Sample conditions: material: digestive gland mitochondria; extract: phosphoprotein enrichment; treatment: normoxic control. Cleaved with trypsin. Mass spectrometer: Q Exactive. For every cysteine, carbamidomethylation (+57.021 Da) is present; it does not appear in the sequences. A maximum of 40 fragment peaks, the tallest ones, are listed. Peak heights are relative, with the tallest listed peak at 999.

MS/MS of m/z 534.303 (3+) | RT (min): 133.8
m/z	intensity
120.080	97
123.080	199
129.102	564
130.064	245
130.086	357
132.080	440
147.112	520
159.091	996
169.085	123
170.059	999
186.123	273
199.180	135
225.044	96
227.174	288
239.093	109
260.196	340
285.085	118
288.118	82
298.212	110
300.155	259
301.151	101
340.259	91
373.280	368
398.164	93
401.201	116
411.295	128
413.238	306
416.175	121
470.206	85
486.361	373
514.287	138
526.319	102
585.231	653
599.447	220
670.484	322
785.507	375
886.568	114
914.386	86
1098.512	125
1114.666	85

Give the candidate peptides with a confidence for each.
- WDGKDITDALILIK [99%]

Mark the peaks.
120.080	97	?
123.080	199	?
129.102	564	y1-H2O
130.064	245	?
130.086	357	y1-NH3
132.080	440	?
147.112	520	y1
159.091	996	imm W
169.085	123	?
170.059	999	?
186.123	273	internal-GK
199.180	135	internal-LI-CO
225.044	96	?
227.174	288	internal-LI
239.093	109	?
260.196	340	y2
285.085	118	?
288.118	82	internal-TDA
298.212	110	internal-ALI
300.155	259	internal-DAL
301.151	101	internal-DGK
340.259	91	internal-LIL
373.280	368	y3
398.164	93	?
401.201	116	internal-ITDA
411.295	128	internal-ALIL
413.238	306	internal-DALI
416.175	121	internal-DGKD
470.206	85	b4-NH3
486.361	373	y4
514.287	138	?
526.319	102	?
585.231	653	b5-NH3
599.447	220	y5
670.484	322	y6
785.507	375	y7
886.568	114	y8
914.386	86	b8-NH3
1098.512	125	b10-NH3
1114.666	85	y10

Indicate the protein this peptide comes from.
Aconitate hydratase, mitochondrial (MEDL_32490, A0A8S3SJQ9), residues 501 to 514.